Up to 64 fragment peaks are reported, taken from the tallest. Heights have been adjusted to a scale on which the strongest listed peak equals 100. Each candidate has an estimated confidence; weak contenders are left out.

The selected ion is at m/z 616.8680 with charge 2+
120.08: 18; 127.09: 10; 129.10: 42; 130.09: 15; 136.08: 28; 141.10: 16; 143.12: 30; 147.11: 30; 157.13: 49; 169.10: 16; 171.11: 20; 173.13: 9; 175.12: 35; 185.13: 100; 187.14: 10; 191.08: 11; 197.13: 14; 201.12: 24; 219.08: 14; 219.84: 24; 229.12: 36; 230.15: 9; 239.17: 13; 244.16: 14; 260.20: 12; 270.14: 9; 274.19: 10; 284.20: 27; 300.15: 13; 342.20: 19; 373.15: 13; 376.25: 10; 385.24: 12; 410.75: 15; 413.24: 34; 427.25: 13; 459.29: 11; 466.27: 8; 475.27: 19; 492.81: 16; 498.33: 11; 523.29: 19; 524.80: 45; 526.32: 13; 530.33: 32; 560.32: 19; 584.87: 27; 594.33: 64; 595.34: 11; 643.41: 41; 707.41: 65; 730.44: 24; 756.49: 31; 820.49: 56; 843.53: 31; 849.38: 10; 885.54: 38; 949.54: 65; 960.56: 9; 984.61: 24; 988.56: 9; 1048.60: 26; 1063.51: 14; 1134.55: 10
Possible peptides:
  LAVELLAM(ox)SK(me)K: likely, 75%
  IAVELLAM(ox)SK(me)K: long shot, 15%
The sequence fits with Ile and with Leu.
Explained peaks under the best match: 129.10 y1-18, 130.09 y1-17, 143.12 int AV-28, 147.11 y1, 157.13 a2, 171.11 int AV, 185.13 b2, 191.08 int AM(ox)-28, 201.12 int VE-28, 219.08 int AM(ox), 229.12 int VE, 230.15 int SK(me), 284.20 b3, 300.15 int AVE, 342.20 int VEL, 376.25 y3, 385.24 a4, 410.75 y7(2+), 413.24 b4, 427.25 int ELLA, 459.29 y4-64, 466.27 y8-18(2+), 475.27 y8(2+), 492.81 y9-64(2+), 498.33 a5, 523.29 y4, 524.80 y9(2+), 526.32 b5, 530.33 y5-64, 560.32 y10(2+), 584.87 p-64(2+), 594.33 y5, 643.41 y6-64, 707.41 y6, 756.49 y7-64, 820.49 y7, 885.54 y8-64, 949.54 y8, 984.61 y9-64, 1048.60 y9

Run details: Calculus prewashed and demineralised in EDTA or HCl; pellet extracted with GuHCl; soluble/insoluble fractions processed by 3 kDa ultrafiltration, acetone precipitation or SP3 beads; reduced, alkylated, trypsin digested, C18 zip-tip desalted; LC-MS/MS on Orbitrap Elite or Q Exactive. Conditions of this sample: organism: Homo sapiens; material: ancient dental calculus; protein fraction: insoluble (GuHCl). Protease used: trypsin.